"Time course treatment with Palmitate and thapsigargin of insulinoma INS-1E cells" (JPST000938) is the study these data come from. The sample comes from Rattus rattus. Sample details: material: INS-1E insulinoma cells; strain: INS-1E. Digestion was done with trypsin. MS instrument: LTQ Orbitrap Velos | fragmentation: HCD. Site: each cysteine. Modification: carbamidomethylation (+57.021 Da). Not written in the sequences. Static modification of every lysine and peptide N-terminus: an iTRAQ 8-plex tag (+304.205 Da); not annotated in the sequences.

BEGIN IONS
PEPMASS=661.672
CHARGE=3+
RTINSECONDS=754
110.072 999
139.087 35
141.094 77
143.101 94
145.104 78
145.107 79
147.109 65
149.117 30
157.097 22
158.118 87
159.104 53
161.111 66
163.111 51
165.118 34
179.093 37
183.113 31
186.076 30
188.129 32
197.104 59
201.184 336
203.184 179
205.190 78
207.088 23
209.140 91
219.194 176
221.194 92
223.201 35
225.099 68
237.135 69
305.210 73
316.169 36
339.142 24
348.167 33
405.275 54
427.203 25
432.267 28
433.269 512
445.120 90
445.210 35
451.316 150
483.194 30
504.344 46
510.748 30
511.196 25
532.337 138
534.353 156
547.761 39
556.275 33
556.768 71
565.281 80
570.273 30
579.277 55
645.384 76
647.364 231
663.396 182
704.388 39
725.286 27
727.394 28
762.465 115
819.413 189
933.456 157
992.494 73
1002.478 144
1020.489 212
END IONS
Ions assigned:
m/z 451.316: y1 +K
m/z 727.394: y3 +EM(+15.99)
m/z 433.269: b1 +Q
m/z 532.337: b2 +V
m/z 647.364: b3 +D
m/z 704.388: b4 +G
m/z 819.413: b5 +D
m/z 933.456: b6 +N
m/z 1020.489: b7 +S
m/z 579.277: b8++ +H
m/z 534.353: y2-CH4SO
m/z 663.396: y3-CH4SO
m/z 762.465: y4-CH4SO
m/z 1002.478: b7-H2O
m/z 570.273: b8-H2O++
m/z 405.275: a1
m/z 504.344: a2
m/z 992.494: a7
m/z 197.104: int. SH-CO
m/z 207.088: int. SH-H2O
m/z 209.140: int. HV-CO
m/z 225.099: int. SH
m/z 237.135: int. HV
m/z 339.142: int. NSH
m/z 110.072: Imm-H
m/z 305.210: tag ion
ID: QVDGDNSHVEM(+15.99)K (almost certain)
PTMs: oxidation on M11 | Theoretical neutral mass: 1981.9989 Da | Bond coverage: 10 of 11 | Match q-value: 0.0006 | Protein match: Transferrin receptor protein 1 (Tfrc, Q99376) | Observed mass: 1981.994 Da | Residues the ladder does not order: E10-M11